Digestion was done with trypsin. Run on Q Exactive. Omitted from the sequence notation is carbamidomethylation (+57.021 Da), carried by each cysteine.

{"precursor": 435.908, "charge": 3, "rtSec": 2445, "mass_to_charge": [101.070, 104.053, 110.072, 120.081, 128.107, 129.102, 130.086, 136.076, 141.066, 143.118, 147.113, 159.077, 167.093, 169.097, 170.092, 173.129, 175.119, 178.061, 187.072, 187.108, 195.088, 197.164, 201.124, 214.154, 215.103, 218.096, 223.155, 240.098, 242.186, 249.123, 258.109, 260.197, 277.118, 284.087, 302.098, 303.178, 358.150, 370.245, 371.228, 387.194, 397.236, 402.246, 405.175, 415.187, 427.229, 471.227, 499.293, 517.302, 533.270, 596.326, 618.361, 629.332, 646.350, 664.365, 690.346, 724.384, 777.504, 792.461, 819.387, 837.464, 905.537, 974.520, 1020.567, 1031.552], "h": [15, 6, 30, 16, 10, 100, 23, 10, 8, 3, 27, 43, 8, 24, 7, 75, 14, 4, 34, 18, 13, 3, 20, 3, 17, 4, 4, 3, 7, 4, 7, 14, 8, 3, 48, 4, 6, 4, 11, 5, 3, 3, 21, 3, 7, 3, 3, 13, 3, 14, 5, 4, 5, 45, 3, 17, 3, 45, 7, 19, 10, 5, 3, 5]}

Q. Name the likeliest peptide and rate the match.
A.
#1 VDADIKFEQIK, 99%

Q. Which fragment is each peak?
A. y1-18 at 129.102, int DAD at 302.098, y6 at 792.461, y5 at 664.365, y1 at 147.113, y1-17 at 130.086, int FEQ at 405.175, a2 at 187.108, b2 at 215.103, imm. F at 120.081, imm. Q at 101.070, y2 at 260.197, y4 at 517.302, y3-17 at 371.228, y7 at 905.537, y2-18 at 242.186, y5-18 at 646.350, y3-18 at 370.245, int KFEQ at 533.270, y4-18 at 499.293, y8 at 1020.567
Likely interfering peptide: SIVNMYGHLQGHVQR, charge 4, m/z 435.48; its peaks: y1 at 175.119, b2 at 201.124, y2 at 303.178, y3 at 402.246, y5 at 596.326, y6 at 724.384, y7 at 837.464, y9 at 1031.552